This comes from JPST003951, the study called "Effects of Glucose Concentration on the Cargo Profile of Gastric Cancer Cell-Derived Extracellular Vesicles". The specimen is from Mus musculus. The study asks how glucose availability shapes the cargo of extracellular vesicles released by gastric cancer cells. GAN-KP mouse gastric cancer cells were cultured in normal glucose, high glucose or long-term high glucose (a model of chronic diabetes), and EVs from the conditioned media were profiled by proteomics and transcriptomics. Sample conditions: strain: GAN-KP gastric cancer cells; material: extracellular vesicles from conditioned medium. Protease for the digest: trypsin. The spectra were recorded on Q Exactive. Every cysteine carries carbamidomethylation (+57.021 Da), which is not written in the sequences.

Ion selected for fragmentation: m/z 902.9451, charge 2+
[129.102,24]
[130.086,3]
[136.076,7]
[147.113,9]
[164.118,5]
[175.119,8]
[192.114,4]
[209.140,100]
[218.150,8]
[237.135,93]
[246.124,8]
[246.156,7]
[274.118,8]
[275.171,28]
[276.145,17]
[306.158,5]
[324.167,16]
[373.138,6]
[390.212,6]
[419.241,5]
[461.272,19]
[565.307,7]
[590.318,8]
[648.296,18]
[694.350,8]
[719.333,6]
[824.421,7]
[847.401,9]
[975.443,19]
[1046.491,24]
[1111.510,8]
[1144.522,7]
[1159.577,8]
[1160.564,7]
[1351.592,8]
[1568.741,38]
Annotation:
147.11	y_1 +K
218.15	y_2 +A
275.17	y_3 +G
461.27	y_5 +SV
590.32	y_6 +E
824.42	y_8 +YA
1568.74	y_15
237.14	b_2 +HV
324.17	b_3 +S
565.31	b_5 +IQ
694.35	b_6 +E
1144.52	b_10
129.10	y_1-18
130.09	y_1-17
1351.59	y_13-17
306.16	b_3-18
419.24	b_4-18
209.14	a_2
136.08	immonium Y
Rank 1: HVSIQEAESYAESVGAK (prob. 99%)
Modifications: none
Calculated monoisotopic mass: 1803.8639 Da
Bond coverage: 11 of 16
Source protein: Ras-related protein Rab-21 (Rab21, P35282)
Species: Mus musculus
Stretches of unproven order: H1-V2, I4-Q5, A7-S9, S13-V14